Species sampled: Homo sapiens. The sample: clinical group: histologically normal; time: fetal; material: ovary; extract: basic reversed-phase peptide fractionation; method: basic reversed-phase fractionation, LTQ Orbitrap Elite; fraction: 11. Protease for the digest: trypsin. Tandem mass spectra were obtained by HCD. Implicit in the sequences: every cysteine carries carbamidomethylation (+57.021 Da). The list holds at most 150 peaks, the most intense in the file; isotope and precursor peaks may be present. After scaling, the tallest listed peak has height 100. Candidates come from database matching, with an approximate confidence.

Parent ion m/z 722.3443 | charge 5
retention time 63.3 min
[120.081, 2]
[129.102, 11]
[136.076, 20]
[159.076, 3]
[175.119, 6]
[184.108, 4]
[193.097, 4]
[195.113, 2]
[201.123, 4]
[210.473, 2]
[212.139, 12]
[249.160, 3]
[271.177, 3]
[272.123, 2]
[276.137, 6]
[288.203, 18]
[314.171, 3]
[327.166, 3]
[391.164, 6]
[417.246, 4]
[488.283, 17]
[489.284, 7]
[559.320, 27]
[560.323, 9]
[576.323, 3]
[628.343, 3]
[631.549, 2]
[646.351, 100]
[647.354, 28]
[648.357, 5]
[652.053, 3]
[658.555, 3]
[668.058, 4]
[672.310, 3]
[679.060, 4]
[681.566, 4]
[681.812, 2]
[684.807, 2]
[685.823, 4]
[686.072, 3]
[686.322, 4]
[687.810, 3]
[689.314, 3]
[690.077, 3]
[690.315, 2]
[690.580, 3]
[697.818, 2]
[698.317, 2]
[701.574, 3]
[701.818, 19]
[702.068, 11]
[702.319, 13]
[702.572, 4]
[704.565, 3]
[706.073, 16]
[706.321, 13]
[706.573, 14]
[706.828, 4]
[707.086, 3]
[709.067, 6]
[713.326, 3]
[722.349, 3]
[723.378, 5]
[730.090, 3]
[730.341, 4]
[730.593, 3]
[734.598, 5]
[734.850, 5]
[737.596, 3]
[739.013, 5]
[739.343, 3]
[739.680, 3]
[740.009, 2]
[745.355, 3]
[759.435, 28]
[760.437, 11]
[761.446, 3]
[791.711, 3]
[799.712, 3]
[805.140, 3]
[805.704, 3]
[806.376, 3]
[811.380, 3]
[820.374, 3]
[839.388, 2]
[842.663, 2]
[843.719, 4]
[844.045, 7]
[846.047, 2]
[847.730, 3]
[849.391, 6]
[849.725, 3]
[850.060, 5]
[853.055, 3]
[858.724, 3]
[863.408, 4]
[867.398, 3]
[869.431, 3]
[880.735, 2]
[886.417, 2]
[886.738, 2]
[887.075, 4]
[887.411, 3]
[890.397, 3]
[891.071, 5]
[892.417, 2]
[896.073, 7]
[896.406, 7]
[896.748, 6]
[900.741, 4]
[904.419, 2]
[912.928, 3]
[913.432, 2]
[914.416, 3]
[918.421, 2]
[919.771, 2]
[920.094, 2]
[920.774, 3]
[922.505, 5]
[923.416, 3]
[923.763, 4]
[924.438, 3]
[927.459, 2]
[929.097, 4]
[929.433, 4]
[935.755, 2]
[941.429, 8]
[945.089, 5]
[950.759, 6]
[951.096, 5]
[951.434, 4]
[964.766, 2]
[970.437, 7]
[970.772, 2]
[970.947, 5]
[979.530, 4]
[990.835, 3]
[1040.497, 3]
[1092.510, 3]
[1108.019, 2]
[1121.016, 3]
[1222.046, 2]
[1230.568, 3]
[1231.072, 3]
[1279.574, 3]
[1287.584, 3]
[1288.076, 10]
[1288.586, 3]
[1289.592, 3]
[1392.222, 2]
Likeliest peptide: M[Oxidation]KDTDSEEEIREAFRVFDKDGNGYISAAELR, 0.90
PTMs: oxidation on M1
Formula: C153H239N43O56S
Share of listed intensity explained: 44%
Bond coverage: 10 of 30
Residues whose order the peaks leave open: M1-K2, T4-G23
Annotated peaks: 175.119 = y1, 288.203 = y2, 417.246 = y3, 488.283 = y4, 559.320 = y5, 646.351 = y6, 759.435 = y7, 922.505 = y8, 276.137 = b2, 391.164 = b3, 896.073 = b23^3+, 271.177 = y2-NH3, 628.343 = y6-H2O, 869.431 = y16-NH3^2+, 212.139 = b2-CH4SO, 327.166 = b3-CH4SO, 918.421 = b15-H2O^2+, 722.349 = p^5+, 159.076 = int(SA), 201.123 = int(IS), 272.123 = int(AAE), 314.171 = int(AEL), 120.081 = imm(F), 136.076 = imm(Y), 489.284 = y4 13C, 560.323 = y5 13C, 647.354 = y6 13C, 648.357 = y6 13C2, 760.437 = y7 13C, 761.446 = y7 13C2, 896.406 = b23^3+ 13C, 896.748 = b23^3+ 13C2